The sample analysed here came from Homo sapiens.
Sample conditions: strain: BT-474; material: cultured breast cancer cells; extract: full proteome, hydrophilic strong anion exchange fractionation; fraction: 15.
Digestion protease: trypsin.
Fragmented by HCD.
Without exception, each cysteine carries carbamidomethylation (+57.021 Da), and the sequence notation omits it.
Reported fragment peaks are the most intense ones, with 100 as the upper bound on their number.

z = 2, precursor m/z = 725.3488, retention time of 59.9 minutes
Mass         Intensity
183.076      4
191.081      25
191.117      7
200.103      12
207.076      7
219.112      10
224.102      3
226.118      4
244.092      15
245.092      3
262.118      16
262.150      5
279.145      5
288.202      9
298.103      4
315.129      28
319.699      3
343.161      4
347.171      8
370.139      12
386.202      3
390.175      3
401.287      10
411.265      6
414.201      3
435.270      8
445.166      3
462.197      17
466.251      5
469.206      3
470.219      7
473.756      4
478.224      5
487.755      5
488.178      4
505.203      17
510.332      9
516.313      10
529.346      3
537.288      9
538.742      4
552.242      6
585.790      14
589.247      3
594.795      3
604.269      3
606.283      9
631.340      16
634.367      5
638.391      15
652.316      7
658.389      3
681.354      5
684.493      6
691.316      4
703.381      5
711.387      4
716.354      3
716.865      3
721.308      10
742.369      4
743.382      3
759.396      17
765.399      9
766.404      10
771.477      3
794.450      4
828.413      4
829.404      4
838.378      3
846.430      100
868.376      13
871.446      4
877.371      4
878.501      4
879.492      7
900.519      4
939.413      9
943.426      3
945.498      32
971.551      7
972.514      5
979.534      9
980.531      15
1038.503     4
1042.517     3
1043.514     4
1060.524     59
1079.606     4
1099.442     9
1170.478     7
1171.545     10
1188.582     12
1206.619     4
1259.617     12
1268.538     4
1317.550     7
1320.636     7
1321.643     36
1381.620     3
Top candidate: (+43.01)-FAQDVSQDDLIR
ID confidence: 99%
Could also be: none close
Modified residues: carbamylation on the N-terminus; Formula: C61H96N18O23; Matched intensity: 48%; Bonds covered: 10 of 11; From protein: Vacuolar-sorting protein SNF8 (SNF8, Q96H20); Position in protein: 135-146; Stretches of unproven order: I11-R12
Identified fragments: 191.081 = b(1), 200.103 = internal AQ, 244.092 = internal QD, 262.118 = b(2), 288.202 = y(2), 315.129 = internal AQD, 343.161 = internal QDV, 390.175 = b(3), 401.287 = y(3), 488.178 = b(4)-NH3, 505.203 = b(4), 516.313 = y(4), 585.790 = y(10)-H2O 2+, 594.795 = y(10) 2+, 604.269 = b(5), 631.340 = y(5), 742.369 = y(6)-NH3, 759.396 = y(6), 828.413 = y(7)-H2O, 829.404 = y(7)-NH3, 846.430 = y(7), 945.498 = y(8), 1042.517 = y(9)-H2O, 1043.514 = y(9)-H2O iso1, 1060.524 = y(9), 1188.582 = y(10), 1259.617 = y(11)